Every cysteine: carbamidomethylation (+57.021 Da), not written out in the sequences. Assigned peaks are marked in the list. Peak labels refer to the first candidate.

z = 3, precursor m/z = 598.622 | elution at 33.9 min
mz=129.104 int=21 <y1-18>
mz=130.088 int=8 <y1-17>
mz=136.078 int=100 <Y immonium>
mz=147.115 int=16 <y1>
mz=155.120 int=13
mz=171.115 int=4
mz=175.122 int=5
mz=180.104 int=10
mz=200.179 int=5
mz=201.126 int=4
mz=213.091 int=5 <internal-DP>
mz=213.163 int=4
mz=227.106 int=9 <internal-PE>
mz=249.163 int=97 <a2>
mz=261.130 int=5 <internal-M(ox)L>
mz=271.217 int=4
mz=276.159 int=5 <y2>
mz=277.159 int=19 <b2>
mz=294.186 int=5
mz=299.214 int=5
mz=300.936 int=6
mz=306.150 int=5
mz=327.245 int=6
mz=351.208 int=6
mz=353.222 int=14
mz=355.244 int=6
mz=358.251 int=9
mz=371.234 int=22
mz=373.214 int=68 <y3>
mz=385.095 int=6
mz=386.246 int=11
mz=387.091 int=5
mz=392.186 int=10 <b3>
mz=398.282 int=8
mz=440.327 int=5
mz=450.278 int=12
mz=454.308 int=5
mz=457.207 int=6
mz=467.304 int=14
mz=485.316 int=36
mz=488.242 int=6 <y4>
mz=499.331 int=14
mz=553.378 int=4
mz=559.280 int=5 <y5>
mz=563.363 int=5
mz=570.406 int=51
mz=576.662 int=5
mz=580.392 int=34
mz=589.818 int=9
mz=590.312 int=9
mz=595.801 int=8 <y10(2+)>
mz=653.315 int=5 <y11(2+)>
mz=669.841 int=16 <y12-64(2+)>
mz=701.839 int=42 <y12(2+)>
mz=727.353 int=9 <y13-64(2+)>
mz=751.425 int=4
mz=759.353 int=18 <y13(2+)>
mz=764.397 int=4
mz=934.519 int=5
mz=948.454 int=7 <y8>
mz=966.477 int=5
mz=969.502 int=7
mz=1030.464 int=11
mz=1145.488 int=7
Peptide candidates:
* YIDPDNKEM(ox)LADPEK - 99%
Elemental formula: C77H120N18O29S
Backbone bonds with an ion: 10 of 14
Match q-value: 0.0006
Protein's organism: Brochothrix thermosphacta
Precursor neutral mass: 1792.844 Da

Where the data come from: Experimental condition: material: bacterial cells; medium: meat simulation medium; time: exponential growth phase. Enzyme used for proteolysis: trypsin. Data were collected with HCD fragmentation on Q Exactive HF-X.